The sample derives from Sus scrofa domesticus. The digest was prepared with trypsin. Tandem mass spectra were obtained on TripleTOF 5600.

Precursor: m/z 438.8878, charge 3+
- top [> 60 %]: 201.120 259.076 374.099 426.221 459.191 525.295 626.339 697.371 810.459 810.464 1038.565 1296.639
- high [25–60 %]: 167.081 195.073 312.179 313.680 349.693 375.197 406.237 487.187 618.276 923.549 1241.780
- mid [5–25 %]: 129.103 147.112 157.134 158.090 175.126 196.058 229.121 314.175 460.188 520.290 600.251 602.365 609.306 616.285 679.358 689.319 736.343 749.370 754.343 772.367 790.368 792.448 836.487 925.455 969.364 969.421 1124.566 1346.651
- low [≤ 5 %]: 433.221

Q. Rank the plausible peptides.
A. EM[Oxidation]DILATVNHR (secure)

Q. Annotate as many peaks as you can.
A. {"y_2": 312.179, "y_3": 426.221, "y_4": 525.295, "y_5": 626.339, "y_6": 697.371, "y_7": 810.459, "y_8": 923.549, "y_9": 1038.565, "b_5": 618.276, "b_6": 689.319, "b_7": 790.368, "y_1-NH3": 158.090, "y_5-NH3": 609.306, "y_6-H2O": 679.358, "y_7-H2O": 792.448, "b_2-H2O": 259.076, "b_3-H2O": 374.099, "b_4-H2O": 487.187, "b_7-H2O": 772.367, "internal DI": 229.121}

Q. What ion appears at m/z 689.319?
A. The peak at m/z 689.319 is assigned to b_6, which represents the first 6 residues (EMDILA), charge 1+.